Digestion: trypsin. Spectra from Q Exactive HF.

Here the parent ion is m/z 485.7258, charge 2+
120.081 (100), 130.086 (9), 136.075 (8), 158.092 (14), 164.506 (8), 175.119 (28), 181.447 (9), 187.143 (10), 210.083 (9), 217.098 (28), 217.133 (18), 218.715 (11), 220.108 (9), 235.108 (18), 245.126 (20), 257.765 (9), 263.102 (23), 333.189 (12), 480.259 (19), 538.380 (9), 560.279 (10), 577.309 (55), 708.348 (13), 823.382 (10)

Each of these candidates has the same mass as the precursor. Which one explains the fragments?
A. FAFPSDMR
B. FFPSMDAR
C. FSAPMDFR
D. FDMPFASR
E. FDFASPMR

The answer is FDMPFASR, option D. b and y ion matches: 2 for A, 2 for B, 3 for C, 7 for D and 4 for E.

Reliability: 99%
Assignments:
m/z 120.08: Imm-F
m/z 158.09: y1-NH3
m/z 175.12: y1
m/z 235.11: a2
m/z 245.13: y2-NH3
m/z 263.10: b2
m/z 333.19: y3
m/z 480.26: y4
m/z 560.28: y5-NH3
m/z 577.31: y5
m/z 708.35: y6
m/z 823.38: y7